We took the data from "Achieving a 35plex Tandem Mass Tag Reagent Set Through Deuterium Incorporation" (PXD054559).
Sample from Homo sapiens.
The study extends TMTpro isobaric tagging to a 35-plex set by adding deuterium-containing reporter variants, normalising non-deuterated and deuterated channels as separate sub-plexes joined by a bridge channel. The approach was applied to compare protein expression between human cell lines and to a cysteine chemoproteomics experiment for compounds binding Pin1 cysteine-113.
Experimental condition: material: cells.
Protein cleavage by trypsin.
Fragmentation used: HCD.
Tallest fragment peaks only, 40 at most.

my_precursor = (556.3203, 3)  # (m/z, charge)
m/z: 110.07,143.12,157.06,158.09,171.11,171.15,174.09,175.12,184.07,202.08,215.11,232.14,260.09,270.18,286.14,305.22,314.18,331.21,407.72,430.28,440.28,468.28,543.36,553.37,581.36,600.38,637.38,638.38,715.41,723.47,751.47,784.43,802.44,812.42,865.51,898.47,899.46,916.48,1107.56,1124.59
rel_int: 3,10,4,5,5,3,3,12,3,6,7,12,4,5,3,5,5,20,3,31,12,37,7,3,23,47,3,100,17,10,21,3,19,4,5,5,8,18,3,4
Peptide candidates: {"[TMTpro]-YLGINSDGLVVGR": 0.99}
Elemental formula: C68[13C]7H124N18[15N]2O22
Monoisotopic mass: 1665.9375 Da
Precursor error: +1.0 ppm
Explained intensity: 96%
Bonds covered: 12 of 12
Protein's organism: Homo sapiens
Precursor neutral mass: 1665.939 Da
Order not shown by the fragments: none
Peak identities: 175.12 -> y1 +R, 232.14 -> y2 +G, 331.21 -> y3 +V, 430.28 -> y4 +V, 543.36 -> y5 +L, 600.38 -> y6 +G, 715.41 -> y7 +D, 802.44 -> y8 +S, 916.48 -> y9 +N, 468.28 -> b1 +[TMTpro]-Y, 581.36 -> b2 +L, 638.38 -> b3 +G, 751.47 -> b4 +I, 865.51 -> b5 +N, 1124.59 -> b8 +SDG, 158.09 -> y1-NH3, 215.11 -> y2-NH3, 314.18 -> y3-NH3, 784.43 -> y8-H2O, 898.47 -> y9-H2O, 899.46 -> y9-NH3, 1107.56 -> b8-NH3, 440.28 -> a1, 553.37 -> a2, 723.47 -> a4, 143.12 -> LG-CO internal, 171.11 -> LG internal, 174.09 -> NS-CO internal, 184.07 -> NS-H2O internal, 202.08 -> NS internal, 260.09 -> SDG internal, 270.18 -> GLV internal, 286.14 -> DGL internal, 305.22 -> intact tag